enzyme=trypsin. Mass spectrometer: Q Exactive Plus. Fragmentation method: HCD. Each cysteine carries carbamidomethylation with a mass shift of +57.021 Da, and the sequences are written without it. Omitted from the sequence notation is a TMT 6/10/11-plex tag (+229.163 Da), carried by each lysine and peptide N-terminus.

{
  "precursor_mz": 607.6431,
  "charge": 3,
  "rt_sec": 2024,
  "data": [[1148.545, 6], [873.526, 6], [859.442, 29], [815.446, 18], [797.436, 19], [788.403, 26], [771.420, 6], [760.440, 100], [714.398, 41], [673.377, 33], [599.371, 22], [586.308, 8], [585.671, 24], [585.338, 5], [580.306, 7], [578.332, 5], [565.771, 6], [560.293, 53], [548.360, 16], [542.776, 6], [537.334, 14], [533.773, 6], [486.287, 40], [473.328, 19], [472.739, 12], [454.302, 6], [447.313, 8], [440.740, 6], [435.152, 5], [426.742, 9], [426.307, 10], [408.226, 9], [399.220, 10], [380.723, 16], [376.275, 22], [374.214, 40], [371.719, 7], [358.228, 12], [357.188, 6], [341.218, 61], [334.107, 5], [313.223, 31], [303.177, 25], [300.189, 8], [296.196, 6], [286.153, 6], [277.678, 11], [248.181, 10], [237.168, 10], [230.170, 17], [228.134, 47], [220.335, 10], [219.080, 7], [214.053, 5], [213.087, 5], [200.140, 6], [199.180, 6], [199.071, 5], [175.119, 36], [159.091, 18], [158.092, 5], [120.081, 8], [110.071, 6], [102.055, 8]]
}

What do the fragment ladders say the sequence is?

The precursor appears at m/z 607.6431 with charge 3+; its neutral mass is 1819.907 Da.

Reading the y ions from the C-terminus, with water plus a proton (19.018) as the start:
y1 175.119: +156.101 = R
y2 303.177: +128.058 = Q
y3 374.214: +71.037 = A
y4 560.293: +186.079 = W
y5 673.377: +113.084 = L/I
y6 788.403: +115.026 = D
y7 859.442: +71.039 = A
Step from the final y ion to the whole peptide (MH+): 961.47 = a gap, left open

b ladder, starting at 1.007 for a proton, read from the N-terminus:
b1 358.228: +357.221 = Q with the terminal +229.16
b2 486.287: +128.059 = Q
b3 599.371: +113.084 = L/I
b4 714.398: +115.027 = D
b5 815.446: +101.048 = T
b 1148.545: +333.099 = tentatively M(+15.99) + W, order unknown

Given the precursor mass, the b ion at 815.446 and the y ion at 859.442 break bonds that are 147.03 apart: M(+15.99)

Peptide: QQLDTM[+15.9949]ADLWAQR | calculated mass: 1819.909 Da. The ladders do not distinguish L from I.

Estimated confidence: 99%
Peaks accounted for: y1-NH3 (158.092) | immonium W (159.091) | y1 (175.119) | int(M[+15.9949]A) (219.080) | cleaved tag (230.170) | y2-NH3 (286.153) | y2 (303.177) | int(M[+15.9949]AD) (334.107) | y3-NH3 (357.188) | b1 (358.228) | y3 (374.214) | int(DTM[+15.9949]A) (435.152) | b2 (486.287) | y4 (560.293) | precursor-CH4SO+++ (586.308) | b3 (599.371) | y5 (673.377) | b4 (714.398) | y6 (788.403) | b5-H2O (797.436) | b5 (815.446) | y7 (859.442) | b8 (1148.545)